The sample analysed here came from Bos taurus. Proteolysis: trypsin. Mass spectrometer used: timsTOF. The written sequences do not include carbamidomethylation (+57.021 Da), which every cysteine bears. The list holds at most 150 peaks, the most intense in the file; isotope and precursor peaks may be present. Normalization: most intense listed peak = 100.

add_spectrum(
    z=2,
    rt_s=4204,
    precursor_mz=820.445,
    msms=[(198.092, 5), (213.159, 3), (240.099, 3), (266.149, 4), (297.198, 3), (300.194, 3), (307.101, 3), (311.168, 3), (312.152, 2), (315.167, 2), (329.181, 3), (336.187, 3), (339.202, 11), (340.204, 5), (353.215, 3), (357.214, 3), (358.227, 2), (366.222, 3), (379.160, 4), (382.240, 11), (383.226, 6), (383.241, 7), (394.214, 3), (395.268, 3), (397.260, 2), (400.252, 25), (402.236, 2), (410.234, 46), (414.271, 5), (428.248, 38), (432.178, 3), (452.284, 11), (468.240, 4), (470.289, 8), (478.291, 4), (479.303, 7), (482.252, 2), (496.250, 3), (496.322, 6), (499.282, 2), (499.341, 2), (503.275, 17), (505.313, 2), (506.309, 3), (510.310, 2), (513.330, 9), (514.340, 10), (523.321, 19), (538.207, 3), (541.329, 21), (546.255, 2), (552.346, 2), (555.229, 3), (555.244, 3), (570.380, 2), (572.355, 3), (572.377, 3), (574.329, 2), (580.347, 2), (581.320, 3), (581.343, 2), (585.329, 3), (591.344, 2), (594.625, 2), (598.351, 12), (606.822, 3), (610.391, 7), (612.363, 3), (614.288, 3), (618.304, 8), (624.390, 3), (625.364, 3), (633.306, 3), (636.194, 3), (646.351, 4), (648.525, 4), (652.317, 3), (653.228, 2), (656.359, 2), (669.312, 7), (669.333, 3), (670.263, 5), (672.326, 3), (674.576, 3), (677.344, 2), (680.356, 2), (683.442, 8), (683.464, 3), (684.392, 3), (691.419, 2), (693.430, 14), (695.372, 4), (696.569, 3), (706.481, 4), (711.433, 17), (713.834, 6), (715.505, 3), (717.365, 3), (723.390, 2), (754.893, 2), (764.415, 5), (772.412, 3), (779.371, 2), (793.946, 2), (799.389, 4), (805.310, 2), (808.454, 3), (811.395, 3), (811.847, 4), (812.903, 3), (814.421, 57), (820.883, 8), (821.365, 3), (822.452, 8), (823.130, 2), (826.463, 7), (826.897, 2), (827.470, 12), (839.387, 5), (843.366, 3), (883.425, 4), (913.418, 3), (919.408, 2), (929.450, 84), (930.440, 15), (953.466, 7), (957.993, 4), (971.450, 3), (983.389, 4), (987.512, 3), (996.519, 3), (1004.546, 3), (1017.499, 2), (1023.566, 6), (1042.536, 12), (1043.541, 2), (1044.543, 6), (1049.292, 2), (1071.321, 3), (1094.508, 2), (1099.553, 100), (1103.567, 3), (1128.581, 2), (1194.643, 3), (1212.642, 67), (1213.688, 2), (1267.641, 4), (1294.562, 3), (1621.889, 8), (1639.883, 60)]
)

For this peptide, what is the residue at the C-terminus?
It is lysine (K).

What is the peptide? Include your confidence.
LGASVIGIDPVDENIK
Match confidence: 99%

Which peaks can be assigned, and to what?
1099.553 = y10, 929.450 = y8, 1212.642 = y11, 1639.883 = precursor, 814.421 = y7, 410.234 = b5-H2O, 428.248 = b5, 400.252 = a5, 541.329 = b6, 523.321 = b6-H2O, 503.275 = y4, 711.433 = b8, 693.430 = b8-H2O, 1042.536 = y9, 598.351 = b7, 618.304 = y5, 683.442 = a8, 826.463 = b9, 311.168 = b4-H2O, 606.822 = y11^2, 717.365 = y6, 213.159 = int. VI, 329.181 = b4, 808.454 = b9-H2O, 1194.643 = y11-H2O, 357.214 = y3-NH3, 312.152 = int. DPV, 580.347 = b7-H2O, 754.893 = y15-H2O^2, 656.359 = y12^2, 1043.541 = y9 isotope